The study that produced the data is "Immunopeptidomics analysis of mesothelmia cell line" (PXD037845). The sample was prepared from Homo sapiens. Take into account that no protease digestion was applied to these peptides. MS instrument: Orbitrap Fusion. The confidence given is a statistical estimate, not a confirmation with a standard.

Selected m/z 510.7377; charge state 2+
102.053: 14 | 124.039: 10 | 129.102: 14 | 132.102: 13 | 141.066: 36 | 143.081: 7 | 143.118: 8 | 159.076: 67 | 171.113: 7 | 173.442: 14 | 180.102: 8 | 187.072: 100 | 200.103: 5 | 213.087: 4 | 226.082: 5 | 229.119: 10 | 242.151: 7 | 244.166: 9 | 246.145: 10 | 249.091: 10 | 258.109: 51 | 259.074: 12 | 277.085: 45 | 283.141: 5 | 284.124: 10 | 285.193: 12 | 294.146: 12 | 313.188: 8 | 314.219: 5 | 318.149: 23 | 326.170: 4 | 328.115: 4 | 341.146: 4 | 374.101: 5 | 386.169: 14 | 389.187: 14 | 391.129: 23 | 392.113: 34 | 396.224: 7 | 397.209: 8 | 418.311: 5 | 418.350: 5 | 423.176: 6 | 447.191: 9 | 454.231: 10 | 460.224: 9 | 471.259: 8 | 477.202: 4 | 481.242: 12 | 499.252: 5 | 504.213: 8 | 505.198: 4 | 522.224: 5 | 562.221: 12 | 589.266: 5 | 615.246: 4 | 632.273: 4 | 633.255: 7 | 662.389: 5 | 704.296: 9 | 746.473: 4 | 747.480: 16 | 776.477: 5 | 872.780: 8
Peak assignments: 132.10: y1+ +I, 246.15: y2+ +N, 522.22: y4+ +M[+15.9949]E, 187.07: b2+ +GE, 258.11: b3+ +A, 386.17: b5+ +AG, 499.25: b6+ +I, 229.12: y2-NH3+, 504.21: y4-H2O+, 505.20: y4-NH3+, 481.24: b6-H2O+, 159.08: a2+, 471.26: a6+, 200.10: int(AAG), 242.15: int(AGI), 313.19: int(AAGI), 318.15: int(GIM[+15.9949]), 389.19: int(AGIM[+15.9949]), 391.13: int(M[+15.9949]EN), 447.19: int(GIM[+15.9949]E)
Ranking: {"GEAAGIM[+15.9949]ENI": 0.99}
Molecular formula: C41H69N11O17S; Taxon: Homo sapiens; Neutral mass: 1019.461 Da